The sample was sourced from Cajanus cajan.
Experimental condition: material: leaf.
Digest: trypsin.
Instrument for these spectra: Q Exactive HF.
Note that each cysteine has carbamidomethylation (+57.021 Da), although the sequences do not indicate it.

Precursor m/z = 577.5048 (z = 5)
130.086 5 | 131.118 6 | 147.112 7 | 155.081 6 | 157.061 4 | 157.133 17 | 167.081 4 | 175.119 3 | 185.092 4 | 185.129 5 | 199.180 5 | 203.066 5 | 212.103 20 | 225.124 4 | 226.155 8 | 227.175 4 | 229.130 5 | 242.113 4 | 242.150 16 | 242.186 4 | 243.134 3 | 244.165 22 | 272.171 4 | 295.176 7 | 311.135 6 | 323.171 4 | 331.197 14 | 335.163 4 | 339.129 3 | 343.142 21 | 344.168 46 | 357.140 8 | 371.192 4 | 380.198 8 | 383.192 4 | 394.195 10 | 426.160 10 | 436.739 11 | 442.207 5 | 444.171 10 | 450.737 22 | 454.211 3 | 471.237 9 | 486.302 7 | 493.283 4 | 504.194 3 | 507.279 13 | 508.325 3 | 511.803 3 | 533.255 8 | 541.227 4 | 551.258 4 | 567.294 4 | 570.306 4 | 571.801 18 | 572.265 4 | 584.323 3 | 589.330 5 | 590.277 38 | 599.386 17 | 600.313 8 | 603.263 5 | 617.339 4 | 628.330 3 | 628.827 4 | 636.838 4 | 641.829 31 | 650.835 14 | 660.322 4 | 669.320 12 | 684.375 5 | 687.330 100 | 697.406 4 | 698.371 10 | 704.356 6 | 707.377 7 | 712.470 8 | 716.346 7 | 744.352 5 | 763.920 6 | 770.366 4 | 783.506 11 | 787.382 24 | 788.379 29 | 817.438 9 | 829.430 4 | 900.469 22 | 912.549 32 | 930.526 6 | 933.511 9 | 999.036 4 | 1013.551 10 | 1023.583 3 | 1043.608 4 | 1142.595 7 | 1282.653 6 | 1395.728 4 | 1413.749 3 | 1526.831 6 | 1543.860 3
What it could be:
  ALNDHHVLLEGTLLKPNMVTPGSDSPK, probability 99%
Elemental formula: C126H207N35O40S; Matched intensity: 70%; Protein match: Fructose-bisphosphate aldolase (KK1_042361, A0A151R1P9); Taxon: Cajanus cajan; Order not fixed by the main ion series: A1-L2, N3-H5, H6-V7, K15-N17, S23-D24
Assigned peaks: 687.33 is y7+, 344.17 is y7++, 590.28 is y6+, 641.83 is b12-H2O++, 788.38 is y8+, 787.38 is b7+, 244.17 is y2+, 450.74 is b8++, 900.47 is b8+, 343.14 is internal-PNM, 212.10 is internal-PN, 571.80 is b10++, 157.13 is a2+, 331.20 is y3+, 650.84 is b12++, 507.28 is b9++, 669.32 is y7-H2O+, 394.20 is b7++, 444.17 is internal-PGSDS, 1013.55 is b9+, 698.37 is b13-H2O++, 933.51 is b17++, 471.24 is internal-KPNM, 600.31 is b11++, 533.26 is y5+, 357.14 is internal-PGSD, 226.16 is y2-H2O+, 707.38 is b13++, 147.11 is y1+, 1142.60 is b10+, 155.08 is internal-PG, 763.92 is b14++, 1526.83 is b14+, 1282.65 is b12-H2O+, 185.13 is b2+, 203.07 is internal-SD, 130.09 is y1-NH3+, 199.18 is internal-LL-CO, 1395.73 is b13-H2O+, 225.12 is internal-LE-H2O, 572.27 is y6-H2O+, 551.26 is b5+, 335.16 is y7-H2O++, 227.18 is internal-LL, 167.08 is internal-SP-H2O, 242.11 is internal-PGS, 541.23 is internal-PGSDSP, 999.04 is b18++, 242.19 is internal-LK, 185.09 is internal-SP, 243.13 is internal-LE, 504.19 is internal-NDHH, 1413.75 is b13+